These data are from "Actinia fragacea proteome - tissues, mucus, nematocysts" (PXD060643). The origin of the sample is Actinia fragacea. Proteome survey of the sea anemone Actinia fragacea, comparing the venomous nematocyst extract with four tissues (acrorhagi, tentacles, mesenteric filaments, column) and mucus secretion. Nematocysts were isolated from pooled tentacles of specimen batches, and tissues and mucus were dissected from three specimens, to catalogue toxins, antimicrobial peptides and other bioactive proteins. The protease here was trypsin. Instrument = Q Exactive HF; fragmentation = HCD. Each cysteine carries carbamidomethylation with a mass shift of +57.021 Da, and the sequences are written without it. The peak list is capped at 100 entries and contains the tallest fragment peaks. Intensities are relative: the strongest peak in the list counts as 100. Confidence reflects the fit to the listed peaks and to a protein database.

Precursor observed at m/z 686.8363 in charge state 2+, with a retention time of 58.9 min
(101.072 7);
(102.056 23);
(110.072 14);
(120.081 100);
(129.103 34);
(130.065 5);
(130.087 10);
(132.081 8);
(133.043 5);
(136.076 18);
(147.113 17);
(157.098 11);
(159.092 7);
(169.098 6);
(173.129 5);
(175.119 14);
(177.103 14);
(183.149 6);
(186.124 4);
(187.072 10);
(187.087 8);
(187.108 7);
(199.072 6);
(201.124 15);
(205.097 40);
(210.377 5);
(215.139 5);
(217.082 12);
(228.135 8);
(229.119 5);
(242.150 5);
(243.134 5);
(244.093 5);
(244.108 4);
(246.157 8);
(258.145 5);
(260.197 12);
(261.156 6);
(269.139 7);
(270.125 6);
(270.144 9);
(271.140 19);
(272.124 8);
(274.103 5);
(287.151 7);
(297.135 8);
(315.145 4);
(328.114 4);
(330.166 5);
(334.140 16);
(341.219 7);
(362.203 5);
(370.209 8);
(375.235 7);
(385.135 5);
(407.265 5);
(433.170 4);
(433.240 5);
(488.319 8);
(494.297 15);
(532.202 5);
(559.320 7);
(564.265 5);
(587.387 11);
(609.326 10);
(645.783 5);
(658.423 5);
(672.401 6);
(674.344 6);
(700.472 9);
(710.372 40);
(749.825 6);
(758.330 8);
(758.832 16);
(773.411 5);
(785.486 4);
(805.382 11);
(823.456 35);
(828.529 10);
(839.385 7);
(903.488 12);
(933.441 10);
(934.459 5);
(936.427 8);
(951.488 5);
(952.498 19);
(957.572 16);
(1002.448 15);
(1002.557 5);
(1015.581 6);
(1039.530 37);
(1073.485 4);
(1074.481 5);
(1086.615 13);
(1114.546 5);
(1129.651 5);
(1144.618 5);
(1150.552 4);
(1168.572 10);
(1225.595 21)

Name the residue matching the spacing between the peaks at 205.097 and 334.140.
Spacing 129.043 -> glutamate (E), residue mass 129.043.

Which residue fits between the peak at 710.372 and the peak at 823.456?
For a gap of 113.084, the match is leucine or isoleucine (L/I), with residue mass 113.084.

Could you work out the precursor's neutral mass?
1371.658 Da = 2 × (m/z − 1.00728).

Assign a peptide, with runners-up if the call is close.
FGESEITDSFLK [99%]

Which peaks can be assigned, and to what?
102.06 imm E, 120.08 imm F, 129.10 y1-H2O, 130.09 y1-NH3, 147.11 y1, 177.10 a2, 187.09 b2-H2O, 205.10 b2, 260.20 y2, 274.10 internal GES, 330.17 internal SEI, 334.14 b3, 407.27 y3, 494.30 y4, 532.20 b5-H2O, 609.33 y5, 710.37 y6, 823.46 y7, 952.50 y8, 1039.53 y9, 1168.57 y10, 1225.60 y11

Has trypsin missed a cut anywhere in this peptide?
Missed sites: 0.

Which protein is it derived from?
COMM domain-containing protein 1 (LOC116287584, A0A6P8HC97, Actinia tenebrosa), residues 24 to 35.